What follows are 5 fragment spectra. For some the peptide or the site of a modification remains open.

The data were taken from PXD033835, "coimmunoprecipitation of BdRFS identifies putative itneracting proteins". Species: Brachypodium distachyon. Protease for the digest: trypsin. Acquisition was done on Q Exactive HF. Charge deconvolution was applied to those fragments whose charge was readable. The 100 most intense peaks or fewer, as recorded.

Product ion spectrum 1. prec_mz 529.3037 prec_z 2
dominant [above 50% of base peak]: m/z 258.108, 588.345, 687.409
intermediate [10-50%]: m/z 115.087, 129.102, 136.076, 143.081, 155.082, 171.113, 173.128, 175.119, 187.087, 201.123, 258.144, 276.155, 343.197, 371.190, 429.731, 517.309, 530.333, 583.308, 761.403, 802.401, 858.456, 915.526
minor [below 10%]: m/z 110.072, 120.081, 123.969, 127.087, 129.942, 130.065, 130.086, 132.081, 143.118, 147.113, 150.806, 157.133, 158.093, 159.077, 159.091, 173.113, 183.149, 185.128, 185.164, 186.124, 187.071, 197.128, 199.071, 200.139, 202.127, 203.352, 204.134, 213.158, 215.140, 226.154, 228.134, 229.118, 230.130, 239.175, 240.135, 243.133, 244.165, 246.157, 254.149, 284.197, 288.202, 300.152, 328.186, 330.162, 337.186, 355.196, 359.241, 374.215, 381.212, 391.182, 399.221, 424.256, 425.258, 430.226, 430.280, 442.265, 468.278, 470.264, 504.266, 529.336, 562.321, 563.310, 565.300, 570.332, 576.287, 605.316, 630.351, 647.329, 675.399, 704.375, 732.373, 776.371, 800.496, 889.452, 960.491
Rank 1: AADLVASAAIR
Est. probability: 99%
Monoisotopic mass: 1056.5928 Da
Cleavages seen: 9 of 10
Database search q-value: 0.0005
Precursor neutral mass: 1056.593 Da
Order not fixed by the main ion series: none
Assigned peaks: 115.087 -> a2, 143.081 -> b2, 143.118 -> int VA-CO, 157.133 -> int AI-CO, 158.093 -> y1-NH3, 159.077 -> int AS, 171.113 -> int VA, 175.119 -> y1, 185.128 -> int AI, 185.164 -> int LV-CO, 187.071 -> int AD, 201.123 -> int DL-CO, 202.127 -> int DL-CO M+1, 213.158 -> int LV, 229.118 -> int DL, 240.135 -> int VAS-H2O, 258.108 -> b3, 258.144 -> int VAS, 284.197 -> int LVA, 288.202 -> y2, 328.186 -> int DLV, 343.197 -> a4, 359.241 -> y3, 371.190 -> b4, 399.221 -> int ADLV, 430.280 -> y4, 442.265 -> a5, 470.264 -> b5, 517.309 -> y5, 570.332 -> y6-H2O, 588.345 -> y6, 687.409 -> y7, 800.496 -> y8, 915.526 -> y9

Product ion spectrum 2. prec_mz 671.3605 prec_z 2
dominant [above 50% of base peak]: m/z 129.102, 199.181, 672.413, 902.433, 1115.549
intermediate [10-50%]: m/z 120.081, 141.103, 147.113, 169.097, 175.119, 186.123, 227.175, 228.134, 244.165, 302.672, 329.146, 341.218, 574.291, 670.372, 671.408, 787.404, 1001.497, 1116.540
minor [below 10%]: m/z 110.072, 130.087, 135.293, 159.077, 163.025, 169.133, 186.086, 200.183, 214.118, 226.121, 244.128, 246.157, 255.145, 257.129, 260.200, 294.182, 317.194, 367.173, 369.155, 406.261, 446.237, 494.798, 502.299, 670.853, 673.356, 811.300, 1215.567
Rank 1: IINVDNVQEAAR
Est. probability: 99%
Monoisotopic mass: 1340.7048 Da
Cleavages seen: 10 of 11
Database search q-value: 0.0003
Precursor neutral mass: 1340.706 Da
Order not fixed by the main ion series: none
Assigned peaks: 175.119 -> y1, 186.123 -> int NV-CO, 199.181 -> a2, 200.183 -> a2 M+1, 214.118 -> int NV, 227.175 -> b2, 228.134 -> int IN, 246.157 -> y2, 317.194 -> y3, 329.146 -> int NVD, 341.218 -> b3, 446.237 -> y4, 574.291 -> y5, 673.356 -> y6, 787.404 -> y7, 902.433 -> y8, 1001.497 -> y9, 1115.549 -> y10

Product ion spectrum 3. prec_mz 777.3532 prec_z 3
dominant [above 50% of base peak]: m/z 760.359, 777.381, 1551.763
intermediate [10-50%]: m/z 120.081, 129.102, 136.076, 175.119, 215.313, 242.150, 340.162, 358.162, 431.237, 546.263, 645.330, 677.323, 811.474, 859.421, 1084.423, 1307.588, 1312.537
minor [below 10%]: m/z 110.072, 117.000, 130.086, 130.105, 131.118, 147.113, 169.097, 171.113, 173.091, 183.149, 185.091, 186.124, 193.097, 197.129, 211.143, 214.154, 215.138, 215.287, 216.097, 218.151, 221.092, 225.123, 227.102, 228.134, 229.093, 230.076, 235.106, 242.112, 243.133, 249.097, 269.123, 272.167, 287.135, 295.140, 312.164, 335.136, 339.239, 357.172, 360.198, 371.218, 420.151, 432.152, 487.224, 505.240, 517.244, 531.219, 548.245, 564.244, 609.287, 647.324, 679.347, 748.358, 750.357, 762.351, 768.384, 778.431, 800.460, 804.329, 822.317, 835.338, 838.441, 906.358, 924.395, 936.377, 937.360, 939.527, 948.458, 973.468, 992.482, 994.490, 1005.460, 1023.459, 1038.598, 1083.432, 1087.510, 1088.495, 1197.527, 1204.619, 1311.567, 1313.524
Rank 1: AGGTAFSNM(+15.99)AVGYNNVDVDAANR
Est. probability: 99%
Monoisotopic mass: 2329.0393 Da
Cleavages seen: 13 of 22
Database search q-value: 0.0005
Precursor neutral mass: 2329.038 Da
Order not fixed by the main ion series: A1-T4, A5-F6, S7-A10, G12-Y13, A21-N22
Assigned peaks: 120.081 -> Imm-F, 136.076 -> Imm-Y, 171.113 -> int AV, 173.091 -> int TA, 175.119 -> y1, 193.097 -> int GY-CO, 216.097 -> int GGT, 221.092 -> int GY, 228.134 -> int AVG, 229.093 -> int NN, 235.106 -> int FS, 269.123 -> b4-H2O, 287.135 -> b4, 335.136 -> int GYN, 340.162 -> b5-H2O, 360.198 -> y3, 431.237 -> y4, 487.224 -> b6-H2O, 505.240 -> b6, 546.263 -> y5, 645.330 -> y6, 760.359 -> y7, 835.338 -> b9-H2O, 859.421 -> y8, 924.395 -> b10, 973.468 -> y9, 1023.459 -> b11, 1087.510 -> y10, 1307.588 -> y12

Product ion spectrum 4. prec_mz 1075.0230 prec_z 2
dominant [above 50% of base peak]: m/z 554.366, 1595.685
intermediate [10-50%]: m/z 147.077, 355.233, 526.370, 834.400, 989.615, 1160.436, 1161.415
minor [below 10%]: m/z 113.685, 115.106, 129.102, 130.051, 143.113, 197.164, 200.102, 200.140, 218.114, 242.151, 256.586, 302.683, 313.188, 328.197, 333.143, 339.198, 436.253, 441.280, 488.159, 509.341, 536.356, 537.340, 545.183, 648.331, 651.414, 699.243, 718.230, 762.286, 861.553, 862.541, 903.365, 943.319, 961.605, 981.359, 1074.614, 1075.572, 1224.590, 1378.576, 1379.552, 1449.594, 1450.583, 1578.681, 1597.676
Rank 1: QIIAKEGQEEFAEDWLDK
Est. probability: 60%
Precursor neutral mass: 2148.031 Da
Assigned peaks: 129.102 -> y1-H2O, 200.140 -> int AK, 242.151 -> b2, 355.233 -> b3, 526.370 -> a5, 536.356 -> b5-H2O, 537.340 -> b5-NH3, 554.366 -> b5, 1449.594 -> y12-NH3, 1578.681 -> y13-NH3, 1595.685 -> y13

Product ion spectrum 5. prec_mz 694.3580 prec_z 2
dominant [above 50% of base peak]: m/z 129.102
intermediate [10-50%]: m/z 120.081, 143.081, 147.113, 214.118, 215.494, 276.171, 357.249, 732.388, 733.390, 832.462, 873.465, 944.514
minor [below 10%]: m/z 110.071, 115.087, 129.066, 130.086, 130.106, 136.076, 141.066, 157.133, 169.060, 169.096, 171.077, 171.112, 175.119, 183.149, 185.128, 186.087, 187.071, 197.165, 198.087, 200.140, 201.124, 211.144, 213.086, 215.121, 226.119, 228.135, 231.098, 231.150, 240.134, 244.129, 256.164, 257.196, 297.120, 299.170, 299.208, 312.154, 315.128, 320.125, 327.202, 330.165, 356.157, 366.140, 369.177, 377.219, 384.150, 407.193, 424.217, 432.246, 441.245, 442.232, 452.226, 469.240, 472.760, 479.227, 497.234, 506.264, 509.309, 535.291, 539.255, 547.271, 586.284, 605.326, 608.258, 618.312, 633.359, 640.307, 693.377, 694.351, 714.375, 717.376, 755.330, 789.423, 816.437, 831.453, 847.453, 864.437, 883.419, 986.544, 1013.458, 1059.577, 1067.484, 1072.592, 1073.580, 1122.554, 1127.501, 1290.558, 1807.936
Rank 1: EGQSIGVVADGLDK
Est. probability: 99%
Monoisotopic mass: 1386.6991 Da
Cleavages seen: 10 of 13
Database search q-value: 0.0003
Precursor neutral mass: 1386.701 Da
Order not fixed by the main ion series: E1-G2, G11-D13
Assigned peaks: 129.102 -> y1-H2O, 130.086 -> y1-NH3, 130.106 -> y1-H2O M+1, 147.113 -> y1, 169.060 -> b2-H2O, 187.071 -> b2, 244.129 -> y2-H2O, 297.120 -> b3-H2O, 315.128 -> b3, 384.150 -> b4-H2O, 432.246 -> y4, 497.234 -> b5-H2O, 547.271 -> y5, 618.312 -> y6, 694.351 -> precursor(2+), 717.376 -> y7, 816.437 -> y8, 873.465 -> y9, 986.544 -> y10, 1073.580 -> y11